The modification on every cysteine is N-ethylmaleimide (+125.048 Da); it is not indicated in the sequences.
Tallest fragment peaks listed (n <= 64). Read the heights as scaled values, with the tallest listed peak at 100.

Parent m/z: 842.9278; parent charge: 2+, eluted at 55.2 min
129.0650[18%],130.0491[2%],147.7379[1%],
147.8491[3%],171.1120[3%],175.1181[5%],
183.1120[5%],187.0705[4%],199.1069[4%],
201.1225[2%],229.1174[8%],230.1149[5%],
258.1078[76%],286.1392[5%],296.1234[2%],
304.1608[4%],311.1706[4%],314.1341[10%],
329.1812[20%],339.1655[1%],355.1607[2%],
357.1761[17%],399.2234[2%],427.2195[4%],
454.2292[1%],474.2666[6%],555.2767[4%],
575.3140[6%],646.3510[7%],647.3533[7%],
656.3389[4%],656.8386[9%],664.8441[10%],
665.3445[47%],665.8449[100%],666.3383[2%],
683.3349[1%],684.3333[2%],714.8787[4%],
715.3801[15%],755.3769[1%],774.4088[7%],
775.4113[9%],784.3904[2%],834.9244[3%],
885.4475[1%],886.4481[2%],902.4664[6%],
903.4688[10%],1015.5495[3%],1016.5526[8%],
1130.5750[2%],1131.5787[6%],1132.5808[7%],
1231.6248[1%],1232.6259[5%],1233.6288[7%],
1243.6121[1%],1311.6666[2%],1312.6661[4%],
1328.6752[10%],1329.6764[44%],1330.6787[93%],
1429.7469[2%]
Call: AGEVPTDLQQATGLER
Estimated confidence: 99%
Runners-up: none
PTMs: none
Formula: C70H117N21O27
Mass error: -1.0 ppm
Share of listed intensity explained: 35%
Residues whose order the peaks leave open: A1-G2, G13-L14
What each peak is:
129.0650[18%] <b2>,130.0491[2%] <n/a>,147.7379[1%] <n/a>,
147.8491[3%] <n/a>,171.1120[3%] <n/a>,175.1181[5%] <y1>,
183.1120[5%] <n/a>,187.0705[4%] <n/a>,199.1069[4%] <n/a>,
201.1225[2%] <n/a>,229.1174[8%] <n/a>,230.1149[5%] <a3>,
258.1078[76%] <b3>,286.1392[5%] <int. GEV>,296.1234[2%] <int. PTD-H2O>,
304.1608[4%] <y2>,311.1706[4%] <n/a>,314.1341[10%] <int. PTD>,
329.1812[20%] <a4>,339.1655[1%] <b4-H2O>,355.1607[2%] <n/a>,
357.1761[17%] <b4>,399.2234[2%] <n/a>,427.2195[4%] <int. EVPT>,
454.2292[1%] <b5>,474.2666[6%] <y4>,555.2767[4%] <b6>,
575.3140[6%] <y5>,646.3510[7%] <y6>,647.3533[7%] <n/a>,
656.3389[4%] <n/a>,656.8386[9%] <n/a>,664.8441[10%] <y12++>,
665.3445[47%] <n/a>,665.8449[100%] <n/a>,666.3383[2%] <n/a>,
683.3349[1%] <int. PTDLQQ>,684.3333[2%] <n/a>,714.8787[4%] <n/a>,
715.3801[15%] <n/a>,755.3769[1%] <n/a>,774.4088[7%] <y7>,
775.4113[9%] <n/a>,784.3904[2%] <n/a>,834.9244[3%] <n/a>,
885.4475[1%] <y8-NH3>,886.4481[2%] <n/a>,902.4664[6%] <y8>,
903.4688[10%] <n/a>,1015.5495[3%] <y9>,1016.5526[8%] <n/a>,
1130.5750[2%] <y10>,1131.5787[6%] <n/a>,1132.5808[7%] <n/a>,
1231.6248[1%] <y11>,1232.6259[5%] <n/a>,1233.6288[7%] <n/a>,
1243.6121[1%] <n/a>,1311.6666[2%] <n/a>,1312.6661[4%] <n/a>,
1328.6752[10%] <y12>,1329.6764[44%] <n/a>,1330.6787[93%] <n/a>,
1429.7469[2%] <n/a>

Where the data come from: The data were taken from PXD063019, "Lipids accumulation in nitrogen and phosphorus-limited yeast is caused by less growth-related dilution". The study covers Yarrowia lipolytica and Rhodotorula toruloides. Recorded for this sample: strain: IFO0880; material: cells; method: label-free data-dependent acquisition, Orbitrap Fusion Lumos. Peptides were produced with trypsin as the protease. These are HCD spectra.